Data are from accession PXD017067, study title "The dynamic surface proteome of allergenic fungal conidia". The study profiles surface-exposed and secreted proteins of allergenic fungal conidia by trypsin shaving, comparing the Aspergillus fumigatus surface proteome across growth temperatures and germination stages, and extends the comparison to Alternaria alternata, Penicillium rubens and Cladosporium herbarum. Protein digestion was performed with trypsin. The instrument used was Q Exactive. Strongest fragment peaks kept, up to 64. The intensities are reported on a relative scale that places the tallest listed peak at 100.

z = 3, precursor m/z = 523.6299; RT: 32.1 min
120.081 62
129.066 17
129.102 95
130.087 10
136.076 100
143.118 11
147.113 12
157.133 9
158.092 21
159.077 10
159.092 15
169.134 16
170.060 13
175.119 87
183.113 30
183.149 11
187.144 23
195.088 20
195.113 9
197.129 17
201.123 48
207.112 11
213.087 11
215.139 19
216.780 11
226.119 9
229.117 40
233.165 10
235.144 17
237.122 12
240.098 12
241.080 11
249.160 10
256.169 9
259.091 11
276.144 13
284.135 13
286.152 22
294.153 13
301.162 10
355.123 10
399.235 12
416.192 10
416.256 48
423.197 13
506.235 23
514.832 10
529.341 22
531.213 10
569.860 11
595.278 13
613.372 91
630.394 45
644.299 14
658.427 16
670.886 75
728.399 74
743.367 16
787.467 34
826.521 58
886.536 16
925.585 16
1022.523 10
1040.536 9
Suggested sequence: IDDSGRVPVTIIGAR, almost certain
Error: -0.2 ppm
Share of listed intensity explained: 50%
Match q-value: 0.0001
Protein match: glutamate--tRNA ligase (AA0117_g2726, A0A177DS52)
Residues: 444-458
Peaks accounted for: {"613.372": "y12 2+", "175.119": "y1", "670.886": "y13 2+", "728.399": "y14 2+", "826.521": "y8", "201.123": "a2", "630.394": "y6", "229.117": "b2", "187.144": "internal-TI-CO", "286.152": "y3-NH3", "529.341": "y5", "158.092": "y1-NH3", "215.139": "internal-TI", "197.129": "internal-VP", "129.066": "internal-GA", "169.134": "internal-VP-CO", "925.585": "y9", "743.367": "b7", "644.299": "b6", "399.235": "y4-NH3", "569.860": "y11 2+", "1022.523": "b10-H2O", "301.162": "internal-SGR", "416.192": "internal-DSGR", "1040.536": "b10"}